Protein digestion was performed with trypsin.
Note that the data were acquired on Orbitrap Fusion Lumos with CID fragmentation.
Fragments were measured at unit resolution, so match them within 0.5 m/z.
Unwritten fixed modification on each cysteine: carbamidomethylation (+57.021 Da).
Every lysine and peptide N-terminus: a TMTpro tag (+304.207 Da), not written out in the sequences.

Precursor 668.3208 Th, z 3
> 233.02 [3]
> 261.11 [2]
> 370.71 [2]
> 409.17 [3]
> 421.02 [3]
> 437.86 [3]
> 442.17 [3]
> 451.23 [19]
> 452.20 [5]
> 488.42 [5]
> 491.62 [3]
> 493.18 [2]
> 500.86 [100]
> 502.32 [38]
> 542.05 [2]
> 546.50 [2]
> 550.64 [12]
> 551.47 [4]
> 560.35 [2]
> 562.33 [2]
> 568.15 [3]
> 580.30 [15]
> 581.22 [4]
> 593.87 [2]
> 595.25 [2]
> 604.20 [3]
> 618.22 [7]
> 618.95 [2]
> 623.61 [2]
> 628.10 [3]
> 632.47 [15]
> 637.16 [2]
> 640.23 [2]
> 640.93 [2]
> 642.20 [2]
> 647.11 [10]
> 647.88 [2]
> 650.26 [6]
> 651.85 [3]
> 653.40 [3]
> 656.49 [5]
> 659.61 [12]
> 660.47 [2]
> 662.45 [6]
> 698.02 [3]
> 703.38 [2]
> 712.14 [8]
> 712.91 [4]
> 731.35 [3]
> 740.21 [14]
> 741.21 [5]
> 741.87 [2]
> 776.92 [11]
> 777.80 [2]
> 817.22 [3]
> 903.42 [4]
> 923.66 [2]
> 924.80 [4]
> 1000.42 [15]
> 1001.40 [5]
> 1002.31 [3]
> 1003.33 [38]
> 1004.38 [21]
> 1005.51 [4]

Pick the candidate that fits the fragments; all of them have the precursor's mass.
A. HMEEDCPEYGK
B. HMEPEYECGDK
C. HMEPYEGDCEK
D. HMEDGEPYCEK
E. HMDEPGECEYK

HMEDGEPYCEK, choice D.

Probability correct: 99%
Ions assigned:
  451.23 y1
  580.30 y2
  740.21 y3
  903.42 y4
  1000.42 y5
  500.86 y5(2+)
  442.17 b1
  817.22 b4
  409.17 b4(2+)
  1003.33 b6
  502.32 b6(2+)
  550.64 b7(2+)
  632.47 b8(2+)
  712.14 b9(2+)
  776.92 b10(2+)
  581.22 y2 M+1
  741.21 y3 M+1
  1001.40 y5 M+1
  1004.38 b6 M+1